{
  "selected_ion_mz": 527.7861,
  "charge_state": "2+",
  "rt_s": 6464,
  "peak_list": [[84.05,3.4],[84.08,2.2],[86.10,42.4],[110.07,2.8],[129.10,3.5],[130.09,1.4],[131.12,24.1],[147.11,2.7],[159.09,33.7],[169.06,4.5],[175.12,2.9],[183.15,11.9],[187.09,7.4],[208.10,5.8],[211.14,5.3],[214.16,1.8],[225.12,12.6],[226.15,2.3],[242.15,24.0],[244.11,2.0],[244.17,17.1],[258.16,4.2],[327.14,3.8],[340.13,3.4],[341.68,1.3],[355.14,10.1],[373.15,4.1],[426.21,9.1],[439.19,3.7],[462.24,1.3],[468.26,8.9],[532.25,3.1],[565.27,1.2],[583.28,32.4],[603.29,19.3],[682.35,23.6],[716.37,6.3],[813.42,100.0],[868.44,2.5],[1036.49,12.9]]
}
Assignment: LQPLANNER (almost certain, 99%)
Modified residues: none
Elemental formula: C44H75N15O15
Calculated monoisotopic mass: 1053.5567 Da
Explained intensity: 50%
Cleavages seen: 5 of 8
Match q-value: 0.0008
Protein: 2-dehydro-3-deoxyphosphooctonate aldolase (kdsA, P56060)
Marked peaks:
84.05: imm. E-H2O
86.10: imm. L/I
175.12: y(1)
183.15: int(PL-CO)
211.14: int(PL)
214.16: a(2)
225.12: b(2)-NH3
242.15: b(2)
462.24: y(8)-H2O++
532.25: y(4)
603.29: y(5)
716.37: y(6)
813.42: y(7)
Further peaks fit a co-eluting peptide: EGWVDSHPK (2+, m/z 527.75): y(1) 147.11, y(2) 244.17, b(3) 373.15, y(4) 468.26, y(5) 583.28, y(6) 682.35, y(7) 868.44

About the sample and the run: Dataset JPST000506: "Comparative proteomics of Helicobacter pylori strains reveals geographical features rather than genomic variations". The sample: organism: Helicobacter pylori. Proteins were proteolysed with trypsin.